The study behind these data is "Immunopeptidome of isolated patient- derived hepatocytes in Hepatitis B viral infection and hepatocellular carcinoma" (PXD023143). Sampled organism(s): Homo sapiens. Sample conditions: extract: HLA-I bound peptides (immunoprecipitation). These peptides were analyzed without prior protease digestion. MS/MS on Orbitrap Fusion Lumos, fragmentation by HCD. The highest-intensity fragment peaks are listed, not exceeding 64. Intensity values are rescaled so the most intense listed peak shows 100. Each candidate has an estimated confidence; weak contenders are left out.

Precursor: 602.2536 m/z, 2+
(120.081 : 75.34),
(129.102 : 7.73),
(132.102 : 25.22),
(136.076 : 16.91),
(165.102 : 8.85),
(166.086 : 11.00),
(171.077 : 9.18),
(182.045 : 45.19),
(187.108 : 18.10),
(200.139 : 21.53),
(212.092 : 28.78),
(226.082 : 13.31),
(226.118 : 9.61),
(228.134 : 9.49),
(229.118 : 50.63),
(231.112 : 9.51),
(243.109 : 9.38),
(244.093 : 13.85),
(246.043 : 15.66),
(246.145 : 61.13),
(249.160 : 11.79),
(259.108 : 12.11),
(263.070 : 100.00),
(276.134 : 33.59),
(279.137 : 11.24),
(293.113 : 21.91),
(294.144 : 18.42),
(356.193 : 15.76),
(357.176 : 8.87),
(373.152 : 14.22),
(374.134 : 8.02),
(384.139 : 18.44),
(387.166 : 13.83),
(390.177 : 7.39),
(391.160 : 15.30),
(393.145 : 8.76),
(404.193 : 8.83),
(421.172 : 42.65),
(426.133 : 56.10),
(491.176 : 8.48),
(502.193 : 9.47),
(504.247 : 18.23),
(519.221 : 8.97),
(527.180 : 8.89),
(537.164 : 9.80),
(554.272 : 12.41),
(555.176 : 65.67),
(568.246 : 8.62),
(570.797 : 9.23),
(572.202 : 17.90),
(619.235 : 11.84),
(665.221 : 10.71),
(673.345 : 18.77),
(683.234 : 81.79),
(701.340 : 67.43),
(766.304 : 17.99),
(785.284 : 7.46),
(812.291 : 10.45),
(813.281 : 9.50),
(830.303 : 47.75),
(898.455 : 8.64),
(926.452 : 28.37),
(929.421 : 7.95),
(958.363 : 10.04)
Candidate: DM(+15.99)YEQFQNI
Confidence: 0.99
Monoisotopic mass: 1202.4914 Da; Mass error: +1.0 ppm; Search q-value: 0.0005; Protein: Signal recognition particle subunit SRP54 (SRP54, P61011); Order not shown by the fragments: D1-M2
Matched peaks:
(120.081 : 75.34) Imm-F,
(129.102 : 7.73) n/a,
(132.102 : 25.22) y1,
(136.076 : 16.91) Imm-Y,
(165.102 : 8.85) n/a,
(166.086 : 11.00) n/a,
(171.077 : 9.18) n/a,
(182.045 : 45.19) n/a,
(187.108 : 18.10) n/a,
(200.139 : 21.53) n/a,
(212.092 : 28.78) n/a,
(226.082 : 13.31) n/a,
(226.118 : 9.61) n/a,
(228.134 : 9.49) y2-H2O,
(229.118 : 50.63) y2-NH3,
(231.112 : 9.51) n/a,
(243.109 : 9.38) internal QN,
(244.093 : 13.85) n/a,
(246.043 : 15.66) n/a,
(246.145 : 61.13) y2,
(249.160 : 11.79) n/a,
(259.108 : 12.11) n/a,
(263.070 : 100.00) b2,
(276.134 : 33.59) internal QF,
(279.137 : 11.24) n/a,
(293.113 : 21.91) internal YE,
(294.144 : 18.42) n/a,
(356.193 : 15.76) y3-H2O,
(357.176 : 8.87) y3-NH3,
(373.152 : 14.22) n/a,
(374.134 : 8.02) n/a,
(384.139 : 18.44) n/a,
(387.166 : 13.83) n/a,
(390.177 : 7.39) internal FQN,
(391.160 : 15.30) n/a,
(393.145 : 8.76) n/a,
(404.193 : 8.83) internal QFQ,
(421.172 : 42.65) internal YEQ,
(426.133 : 56.10) b3,
(491.176 : 8.48) b4-CH4SO,
(502.193 : 9.47) n/a,
(504.247 : 18.23) y4-NH3,
(519.221 : 8.97) n/a,
(527.180 : 8.89) a4,
(537.164 : 9.80) b4-H2O,
(554.272 : 12.41) n/a,
(555.176 : 65.67) b4,
(568.246 : 8.62) n/a,
(570.797 : 9.23) n/a,
(572.202 : 17.90) n/a,
(619.235 : 11.84) b5-CH4SO,
(665.221 : 10.71) b5-H2O,
(673.345 : 18.77) n/a,
(683.234 : 81.79) b5,
(701.340 : 67.43) n/a,
(766.304 : 17.99) b6-CH4SO,
(785.284 : 7.46) n/a,
(812.291 : 10.45) b6-H2O,
(813.281 : 9.50) b6-NH3,
(830.303 : 47.75) b6,
(898.455 : 8.64) n/a,
(926.452 : 28.37) n/a,
(929.421 : 7.95) n/a,
(958.363 : 10.04) b7